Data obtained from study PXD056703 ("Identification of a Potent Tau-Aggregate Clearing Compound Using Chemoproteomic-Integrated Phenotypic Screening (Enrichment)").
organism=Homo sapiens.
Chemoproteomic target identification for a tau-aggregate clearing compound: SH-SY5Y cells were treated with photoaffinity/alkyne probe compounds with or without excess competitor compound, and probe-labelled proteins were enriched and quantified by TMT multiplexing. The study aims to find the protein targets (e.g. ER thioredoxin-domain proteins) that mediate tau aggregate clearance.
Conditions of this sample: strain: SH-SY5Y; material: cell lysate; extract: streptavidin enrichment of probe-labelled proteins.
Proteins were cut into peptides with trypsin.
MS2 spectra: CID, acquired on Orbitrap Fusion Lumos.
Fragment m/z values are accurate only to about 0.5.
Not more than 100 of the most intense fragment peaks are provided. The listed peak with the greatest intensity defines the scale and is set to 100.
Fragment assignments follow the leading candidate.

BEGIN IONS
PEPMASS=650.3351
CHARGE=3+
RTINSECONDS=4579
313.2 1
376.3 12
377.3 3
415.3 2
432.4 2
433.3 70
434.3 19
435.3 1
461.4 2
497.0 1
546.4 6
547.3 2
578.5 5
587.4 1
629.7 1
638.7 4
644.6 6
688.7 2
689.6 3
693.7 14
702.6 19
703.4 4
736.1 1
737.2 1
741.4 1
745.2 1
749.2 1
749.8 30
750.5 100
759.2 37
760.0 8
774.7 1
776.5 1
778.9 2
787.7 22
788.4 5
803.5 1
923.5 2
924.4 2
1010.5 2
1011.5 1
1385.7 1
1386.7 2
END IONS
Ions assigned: 376.3 y1, 433.3 y2, 546.4 y3, 703.4 b5, 923.5 b7, 1010.5 b8, 702.6 b11++, 759.2 b12++, 787.7 b13++, 578.5 b9-H2O++, 749.8 b12-H2O++, 693.7 b11-H2O++ or b11-NH3++, 644.6 precursor-H2O+++, 377.3 y1 iso1, 434.3 y2 iso1, 547.3 y3 iso1, 1011.5 b8 iso1
Candidate sequences:
#1 [TMT6plex]-SPSDSGYSYETIGK[TMT6plex]	0.99
Modifications: a TMT 6/10/11-plex tag on the N-terminus and a TMT 6/10/11-plex tag on K14; Elemental formula: C80[13C]8H135N17[15N]2O30; Intensity explained: 63%; Cleavages seen: 6 of 13; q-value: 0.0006; Source protein: Microtubule-associated protein 1B (MAP1B, P46821); Residues: 1915-1928; Taxon: Homo sapiens; Neutral mass: 1947.983 Da; Residues the ladder does not order: S1-S5, G6-Y7, Y9-T11